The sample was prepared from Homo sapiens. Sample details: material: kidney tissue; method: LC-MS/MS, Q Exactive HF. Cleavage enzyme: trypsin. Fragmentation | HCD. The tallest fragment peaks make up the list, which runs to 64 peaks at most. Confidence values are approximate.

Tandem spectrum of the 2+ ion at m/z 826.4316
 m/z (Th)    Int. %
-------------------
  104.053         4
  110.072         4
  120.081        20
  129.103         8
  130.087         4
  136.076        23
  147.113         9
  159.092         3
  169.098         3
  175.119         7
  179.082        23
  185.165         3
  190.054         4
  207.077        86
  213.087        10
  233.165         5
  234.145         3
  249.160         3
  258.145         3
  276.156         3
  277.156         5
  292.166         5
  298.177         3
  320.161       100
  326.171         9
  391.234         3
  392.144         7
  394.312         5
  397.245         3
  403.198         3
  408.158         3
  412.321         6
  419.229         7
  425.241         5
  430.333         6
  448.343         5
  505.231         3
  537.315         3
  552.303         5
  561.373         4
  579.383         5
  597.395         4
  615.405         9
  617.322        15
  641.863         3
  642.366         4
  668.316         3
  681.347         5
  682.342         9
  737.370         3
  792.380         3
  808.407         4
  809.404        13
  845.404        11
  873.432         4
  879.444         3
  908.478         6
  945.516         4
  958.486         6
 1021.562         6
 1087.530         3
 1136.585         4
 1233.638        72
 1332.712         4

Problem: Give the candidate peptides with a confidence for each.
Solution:
#1 (+43.01)-YLVPDLVQEYIEK (secure)

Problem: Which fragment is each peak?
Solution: b2 320.16; b1 207.08; y10 1233.64; a1 179.08; Imm-Y 136.08; y10²⁺ 617.32; y6 809.40; int PD 213.09; y1 147.11; int PDL 326.17; int PDLVQE 682.34; y1-H2O 129.10; b3 419.23; y8 1021.56; y7 908.48; y4 552.30; y5 681.35; int YI 277.16; int LVPD 425.24; a2 292.17; y9 1136.59; y11 1332.71; y1-NH3 130.09; y6-NH3 792.38; a3 391.23; y2-H2O 258.15; int YI-CO 249.16; y2 276.16

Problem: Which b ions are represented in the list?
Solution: b1, b2 and b3.

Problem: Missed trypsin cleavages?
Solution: No missed cleavages.

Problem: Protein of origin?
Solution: Nicotinamide/nicotinic acid mononucleotide adenylyltransferase 1 (NMNAT1, Q9HAN9), residues 238 to 250.

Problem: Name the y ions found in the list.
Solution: y1, y2, y4, y5, y6, y7, y8, y9, y10 and y11.